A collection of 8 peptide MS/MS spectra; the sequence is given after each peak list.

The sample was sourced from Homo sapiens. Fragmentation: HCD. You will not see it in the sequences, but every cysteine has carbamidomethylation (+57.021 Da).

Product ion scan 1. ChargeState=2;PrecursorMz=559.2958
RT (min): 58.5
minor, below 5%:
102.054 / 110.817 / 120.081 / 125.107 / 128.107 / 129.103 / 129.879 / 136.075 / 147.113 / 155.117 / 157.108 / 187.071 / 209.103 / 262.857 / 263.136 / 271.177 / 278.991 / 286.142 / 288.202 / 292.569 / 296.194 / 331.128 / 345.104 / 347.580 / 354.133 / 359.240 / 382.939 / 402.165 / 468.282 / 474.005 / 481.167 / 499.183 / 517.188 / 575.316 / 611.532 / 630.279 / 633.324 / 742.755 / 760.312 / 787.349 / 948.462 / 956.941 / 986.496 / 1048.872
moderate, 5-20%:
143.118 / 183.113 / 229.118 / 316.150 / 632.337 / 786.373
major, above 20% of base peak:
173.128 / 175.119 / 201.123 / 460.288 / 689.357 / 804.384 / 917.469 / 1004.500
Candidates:
- LSLDGGDTAIR | 0.99
Explained intensity: 85%
Bonds covered: 10 of 10
Precursor neutral mass: 1116.577 Da
Ion assignments: y1-H2O = 157.108 | a2 = 173.128 | y1 = 175.119 | b2-H2O = 183.113 | b2 = 201.123 | int(LD) = 229.118 | y2-NH3 = 271.177 | int(LDG) = 286.142 | y2 = 288.202 | b3-H2O = 296.194 | int(SLD) = 316.150 | int(GGDT) = 331.128 | int(DGGD) = 345.104 | y3 = 359.240 | y4 = 460.288 | y5 = 575.316 | y6 = 632.337 | y7 = 689.357 | y8-H2O = 786.373 | y8 = 804.384 | y9 = 917.469 | y10-H2O = 986.496 | y10 = 1004.500

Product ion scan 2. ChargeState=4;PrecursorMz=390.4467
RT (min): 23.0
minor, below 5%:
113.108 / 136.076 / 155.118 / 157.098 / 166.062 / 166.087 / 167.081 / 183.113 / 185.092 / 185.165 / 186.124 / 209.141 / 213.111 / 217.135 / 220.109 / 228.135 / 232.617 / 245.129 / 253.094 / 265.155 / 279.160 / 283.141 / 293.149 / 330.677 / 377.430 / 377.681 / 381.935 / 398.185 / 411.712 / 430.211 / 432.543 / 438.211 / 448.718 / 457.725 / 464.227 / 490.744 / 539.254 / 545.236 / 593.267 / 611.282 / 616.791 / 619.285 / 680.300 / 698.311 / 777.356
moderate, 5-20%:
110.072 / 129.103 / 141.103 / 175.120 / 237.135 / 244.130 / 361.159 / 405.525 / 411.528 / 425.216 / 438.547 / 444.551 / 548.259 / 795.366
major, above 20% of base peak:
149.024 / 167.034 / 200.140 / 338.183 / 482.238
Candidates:
- NIVHDGKPSEGSYR | 0.99
Explained intensity: 48%
Bonds covered: 11 of 13
Precursor neutral mass: 1557.758 Da
Ion assignments: H immonium = 110.072 | Y immonium = 136.076 | int(PS-CO) = 157.098 | int(PS-H2O) = 167.081 | y1 = 175.120 | int(PS) = 185.092 | int(GK) = 186.124 | a2 = 200.140 | int(VH-CO) = 209.141 | y3²⁺ = 213.111 | b2 = 228.135 | y4-H2O²⁺ = 232.617 | int(VH) = 237.135 | int(HD) = 253.094 | y2 = 338.183 | y7²⁺ = 398.185 | y11³⁺ = 411.528 | y3 = 425.216 | int(HDGK) = 438.211 | y12³⁺ = 444.551 | y4-H2O = 464.227 | y4 = 482.238 | y9²⁺ = 490.744 | y10-H2O²⁺ = 539.254 | y10²⁺ = 548.259 | y5-H2O = 593.267 | y5 = 611.282 | y11²⁺ = 616.791 | b6-NH3 = 619.285 | y6-H2O = 680.300 | y6 = 698.311 | y7-H2O = 777.356 | y7 = 795.366

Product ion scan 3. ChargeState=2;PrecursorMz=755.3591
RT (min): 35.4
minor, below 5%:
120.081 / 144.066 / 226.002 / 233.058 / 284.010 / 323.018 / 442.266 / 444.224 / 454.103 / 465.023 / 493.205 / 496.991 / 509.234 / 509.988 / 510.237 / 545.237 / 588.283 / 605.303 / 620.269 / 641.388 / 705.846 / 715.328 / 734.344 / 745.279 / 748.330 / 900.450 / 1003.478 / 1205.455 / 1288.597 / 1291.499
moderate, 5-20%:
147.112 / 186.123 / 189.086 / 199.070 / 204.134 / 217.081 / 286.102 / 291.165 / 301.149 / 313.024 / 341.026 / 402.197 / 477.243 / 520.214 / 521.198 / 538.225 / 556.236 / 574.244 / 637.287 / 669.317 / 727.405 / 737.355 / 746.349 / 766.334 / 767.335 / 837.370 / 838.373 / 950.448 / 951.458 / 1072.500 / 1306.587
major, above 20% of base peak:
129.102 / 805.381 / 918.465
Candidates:
- KDTSCLAEQWSGK | 0.90
Explained intensity: 43%
Bonds covered: 8 of 12
Precursor neutral mass: 1508.704 Da
Ion assignments: y1-H2O = 129.102 | y1 = 147.112 | y2-H2O = 186.123 | y2 = 204.134 | y3 = 291.165 | y4 = 477.243 | y5 = 605.303 | y6 = 734.344 | p-H2O²⁺ = 746.349 | y7 = 805.381 | y8-H2O = 900.450 | y8 = 918.465

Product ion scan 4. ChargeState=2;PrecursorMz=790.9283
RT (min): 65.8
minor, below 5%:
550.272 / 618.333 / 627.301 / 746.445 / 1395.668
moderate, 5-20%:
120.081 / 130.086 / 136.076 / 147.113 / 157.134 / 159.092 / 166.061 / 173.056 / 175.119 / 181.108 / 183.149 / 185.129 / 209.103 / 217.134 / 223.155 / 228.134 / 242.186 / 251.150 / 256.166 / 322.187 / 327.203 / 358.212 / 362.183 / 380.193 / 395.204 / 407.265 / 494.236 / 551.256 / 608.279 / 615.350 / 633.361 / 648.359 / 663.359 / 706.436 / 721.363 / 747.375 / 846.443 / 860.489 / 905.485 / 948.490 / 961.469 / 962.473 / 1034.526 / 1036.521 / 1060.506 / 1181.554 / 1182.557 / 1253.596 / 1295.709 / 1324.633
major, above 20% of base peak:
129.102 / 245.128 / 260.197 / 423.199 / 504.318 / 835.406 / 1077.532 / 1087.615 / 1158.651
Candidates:
- (+43.01)-EIHAGGLNLEPFLK | 0.99
Explained intensity: 74%
Bonds covered: 13 of 13
Precursor neutral mass: 1579.842 Da
Ion assignments: F immonium = 120.081 | y1-H2O = 129.102 | y1-NH3 = 130.086 | y1 = 147.113 | b1 = 173.056 | int(HA-CO) = 181.108 | int(HA) = 209.103 | int(PF-CO) = 217.134 | int(IH-CO) = 223.155 | int(LN) = 228.134 | y2-H2O = 242.186 | int(PF) = 245.128 | int(IH) = 251.150 | y2 = 260.197 | int(IHA) = 322.187 | int(PFL) = 358.212 | a3 = 395.204 | y3 = 407.265 | b3 = 423.199 | b4 = 494.236 | y4 = 504.318 | b5 = 551.256 | b6 = 608.279 | y5-H2O = 615.350 | y5 = 633.361 | y12²⁺ = 648.359 | b7 = 721.363 | y6 = 746.445 | b8 = 835.406 | y7 = 860.489 | b9 = 948.490 | b10-NH3 = 1060.506 | b10 = 1077.532 | y10 = 1087.615 | y11 = 1158.651 | y12 = 1295.709

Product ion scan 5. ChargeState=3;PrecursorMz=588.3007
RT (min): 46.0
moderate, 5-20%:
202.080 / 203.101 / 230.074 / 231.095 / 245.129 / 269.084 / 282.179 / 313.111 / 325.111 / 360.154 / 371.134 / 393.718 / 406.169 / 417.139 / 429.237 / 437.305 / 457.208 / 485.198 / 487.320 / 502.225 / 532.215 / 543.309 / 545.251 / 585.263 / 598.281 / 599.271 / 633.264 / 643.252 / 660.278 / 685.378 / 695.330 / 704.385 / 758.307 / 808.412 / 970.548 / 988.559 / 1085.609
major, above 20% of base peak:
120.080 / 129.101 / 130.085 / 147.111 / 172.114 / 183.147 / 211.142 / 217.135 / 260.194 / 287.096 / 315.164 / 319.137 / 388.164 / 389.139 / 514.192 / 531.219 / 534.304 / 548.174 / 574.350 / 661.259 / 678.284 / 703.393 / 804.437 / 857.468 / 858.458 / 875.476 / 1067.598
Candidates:
- MLDNGFPLATESNILK | 0.99
Explained intensity: 80%
Bonds covered: 12 of 15
Precursor neutral mass: 1761.880 Da
Ion assignments: F immonium = 120.080 | y1-H2O = 129.101 | y1-NH3 = 130.085 | y1 = 147.111 | int(PL-CO) = 183.147 | int(SN) = 202.080 | int(TE-CO) = 203.101 | int(PL) = 211.142 | a2 = 217.135 | int(DN) = 230.074 | int(TE) = 231.095 | b2 = 245.129 | y2 = 260.194 | int(PLA) = 282.179 | int(DNG) = 287.096 | int(SNI) = 315.164 | int(NGF) = 319.137 | b3 = 360.154 | y7-H2O²⁺ = 393.718 | y8-H2O²⁺ = 429.237 | y4 = 487.320 | b5-NH3 = 514.192 | b5 = 531.219 | y10-H2O²⁺ = 534.304 | y10²⁺ = 543.309 | y5 = 574.350 | b6-H2O = 660.278 | b6-NH3 = 661.259 | b6 = 678.284 | y6-H2O = 685.378 | y6 = 703.393 | b7-NH3 = 758.307 | y7 = 804.437 | y8-H2O = 857.468 | y8 = 875.476 | y9-H2O = 970.548 | y9 = 988.559 | y10-H2O = 1067.598 | y10 = 1085.609

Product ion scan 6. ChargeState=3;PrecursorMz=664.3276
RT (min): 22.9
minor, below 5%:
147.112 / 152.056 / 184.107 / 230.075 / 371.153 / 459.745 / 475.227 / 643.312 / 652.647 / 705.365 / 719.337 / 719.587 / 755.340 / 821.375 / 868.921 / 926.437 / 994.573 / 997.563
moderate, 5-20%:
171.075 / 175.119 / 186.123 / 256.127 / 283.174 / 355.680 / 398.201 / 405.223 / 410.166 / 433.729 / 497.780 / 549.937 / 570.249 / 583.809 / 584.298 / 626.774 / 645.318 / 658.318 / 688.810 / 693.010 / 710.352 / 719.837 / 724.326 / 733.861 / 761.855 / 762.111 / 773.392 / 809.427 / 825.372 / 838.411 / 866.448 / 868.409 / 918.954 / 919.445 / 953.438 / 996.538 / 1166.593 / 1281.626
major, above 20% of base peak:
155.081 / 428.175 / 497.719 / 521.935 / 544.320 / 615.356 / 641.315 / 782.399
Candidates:
- GPTGDPGKN(+0.98)GDKGHAGLAGARG | 0.85
Explained intensity: 62%
Bonds covered: 11 of 21
Precursor neutral mass: 1989.961 Da
Ion assignments: b2 = 155.081 | int(GK) = 186.123 | b3 = 256.127 | int(PGK) = 283.174 | b8²⁺ = 355.680 | int(PTGD) = 371.153 | int(DPGK) = 398.201 | y9²⁺ = 405.223 | b5-H2O = 410.166 | b5 = 428.175 | y10²⁺ = 433.729 | y11²⁺ = 497.780 | y6 = 544.320 | int(PGKN(+0.98)GD) = 570.249 | y13²⁺ = 583.809 | y14²⁺ = 641.315 | y21³⁺ = 645.318 | p-H2O³⁺ = 658.318 | y15²⁺ = 705.365 | b8 = 710.352 | b16²⁺ = 724.326 | y17-H2O²⁺ = 773.392 | y17²⁺ = 782.399 | y9 = 809.427 | b9 = 825.372 | y10 = 866.448 | y20²⁺ = 918.954 | y11 = 994.573 | y13 = 1166.593 | y14 = 1281.626

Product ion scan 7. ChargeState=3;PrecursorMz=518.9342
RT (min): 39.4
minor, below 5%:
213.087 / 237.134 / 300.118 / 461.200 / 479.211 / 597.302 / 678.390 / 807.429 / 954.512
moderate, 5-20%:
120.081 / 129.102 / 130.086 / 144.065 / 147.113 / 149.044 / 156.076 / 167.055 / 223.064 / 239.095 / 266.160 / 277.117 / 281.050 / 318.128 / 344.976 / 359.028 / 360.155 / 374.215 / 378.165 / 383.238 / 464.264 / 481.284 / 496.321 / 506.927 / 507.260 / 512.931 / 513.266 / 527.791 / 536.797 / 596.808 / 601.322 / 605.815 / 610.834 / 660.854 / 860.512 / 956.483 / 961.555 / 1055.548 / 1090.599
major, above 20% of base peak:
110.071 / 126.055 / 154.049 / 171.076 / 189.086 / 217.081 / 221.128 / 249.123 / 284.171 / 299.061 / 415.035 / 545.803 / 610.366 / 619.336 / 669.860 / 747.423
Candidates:
- SETFETLHNLVHK | 0.99
Explained intensity: 64%
Bonds covered: 11 of 12
Precursor neutral mass: 1553.781 Da
Ion assignments: H immonium = 110.071 | F immonium = 120.081 | y1-H2O = 129.102 | y1-NH3 = 130.086 | y1 = 147.113 | a2 = 189.086 | b2 = 217.081 | int(TF-CO) = 221.128 | int(VH) = 237.134 | int(TF) = 249.123 | y2-H2O = 266.160 | int(FE) = 277.117 | y2 = 284.171 | b3-H2O = 300.118 | b3 = 318.128 | int(ETF-H2O) = 360.155 | y6²⁺ = 374.215 | int(ETF) = 378.165 | y3 = 383.238 | int(HNLV) = 464.264 | int(TFET) = 479.211 | y8²⁺ = 481.284 | y4 = 496.321 | p-H2O³⁺ = 512.931 | p-H2O³⁺ 13C = 513.266 | y9-H2O²⁺ = 536.797 | y9²⁺ = 545.803 | y5 = 610.366 | y10²⁺ = 619.336 | y11-H2O²⁺ = 660.854 | y11²⁺ = 669.860 | y6 = 747.423 | y7 = 860.512 | y8 = 961.555 | y9 = 1090.599

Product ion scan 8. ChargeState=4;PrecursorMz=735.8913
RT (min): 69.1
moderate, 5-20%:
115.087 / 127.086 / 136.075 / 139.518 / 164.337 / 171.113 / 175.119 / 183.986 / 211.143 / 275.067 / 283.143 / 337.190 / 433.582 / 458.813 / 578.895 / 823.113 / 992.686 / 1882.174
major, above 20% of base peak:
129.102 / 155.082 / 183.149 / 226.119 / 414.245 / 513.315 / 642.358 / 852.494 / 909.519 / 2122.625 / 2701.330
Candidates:
- IGGAGSYIYEKPLAEGPQVTGPIEVPAAR | 0.90
Explained intensity: 72%
Bonds covered: 7 of 28
Precursor neutral mass: 2939.536 Da
Ion assignments: int(GP-CO) = 127.086 | Y immonium = 136.075 | int(GP) = 155.082 | b2 = 171.113 | y1 = 175.119 | int(PL-CO) = 183.149 | int(PL) = 211.143 | int(PQ) = 226.119 | int(GPQ) = 283.143 | y4 = 414.245 | y5 = 513.315 | y6 = 642.358 | y8 = 852.494 | y9 = 909.519